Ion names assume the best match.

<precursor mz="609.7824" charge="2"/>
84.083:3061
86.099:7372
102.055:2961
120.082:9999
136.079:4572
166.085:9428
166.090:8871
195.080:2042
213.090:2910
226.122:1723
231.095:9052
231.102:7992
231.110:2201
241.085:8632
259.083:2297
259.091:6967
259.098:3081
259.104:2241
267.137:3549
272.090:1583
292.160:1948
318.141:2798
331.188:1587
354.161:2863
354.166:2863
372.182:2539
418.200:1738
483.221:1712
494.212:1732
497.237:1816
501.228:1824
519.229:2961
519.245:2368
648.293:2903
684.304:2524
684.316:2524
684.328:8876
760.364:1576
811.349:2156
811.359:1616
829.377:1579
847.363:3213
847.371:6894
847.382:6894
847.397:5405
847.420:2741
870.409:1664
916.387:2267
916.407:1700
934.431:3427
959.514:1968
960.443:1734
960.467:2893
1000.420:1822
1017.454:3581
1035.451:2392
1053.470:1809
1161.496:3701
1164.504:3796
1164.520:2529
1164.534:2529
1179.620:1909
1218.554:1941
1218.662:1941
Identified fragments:
y1+: 166.085
y2+: 267.137
y3+: 354.166
y6+: 684.316
y7+: 847.382
y8+: 960.467
b2+: 259.091
b3+: 372.182
b9+: 1053.470
y7-H2O+: 829.377
b2-H2O+: 241.085
b6-H2O+: 760.364
b8-H2O+: 934.431
b9-H2O+: 1035.451
a1+: 102.055
a2+: 231.095
parent+: 1218.554
imm. L/I: 86.099
imm. F: 120.082
Proposed sequence: EEIYKDSSTF (very strong)
Mods: none
Elemental formula: C54H79N11O21
Calculated mass: 1217.5452 Da
Intensity explained: 40%
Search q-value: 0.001
From protein: N(6)-adenosine-methyltransferase non-catalytic subunit METTL14 (METTL14, Q9HCE5)
Residues: 97-106
Species: Homo sapiens
Precursor neutral mass: 1217.550 Da
Stretches of unproven order: K5-S7

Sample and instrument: Sample from Homo sapiens. Sample details: strain: LCL 721.220; material: B-lymphoblast cell line; genotype: HLA-B*44:05 with tapasin; extract: MHC class I immunoaffinity purified peptides, acid eluted; fraction: 2. Protease digestion: not performed. Instrument of acquisition: TripleTOF 5600.